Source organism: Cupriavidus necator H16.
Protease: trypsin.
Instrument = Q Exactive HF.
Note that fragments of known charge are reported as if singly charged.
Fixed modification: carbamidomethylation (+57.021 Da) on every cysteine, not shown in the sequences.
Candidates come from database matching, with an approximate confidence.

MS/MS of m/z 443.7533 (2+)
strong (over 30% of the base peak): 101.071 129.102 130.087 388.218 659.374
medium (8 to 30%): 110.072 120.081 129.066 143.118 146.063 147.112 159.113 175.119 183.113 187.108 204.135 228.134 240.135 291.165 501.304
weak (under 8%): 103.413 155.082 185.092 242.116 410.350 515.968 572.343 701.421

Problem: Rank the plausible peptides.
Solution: GAVSALPSGK
Assignment confidence: 0.99

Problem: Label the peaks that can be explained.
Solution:
101.071,a(2)
129.066,b(2)
129.102,y(1)-H2O
130.087,y(1)-NH3
147.112,y(1)
185.092,internal-PS
187.108,y(2)-NH3
204.135,y(2)
228.134,b(3)
291.165,y(3)
388.218,y(4)
501.304,y(5)
572.343,y(6)
659.374,y(7)

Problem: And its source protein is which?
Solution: DUF3106 domain-containing protein (H16_A1032, Q0KCU7), residues 167 to 176.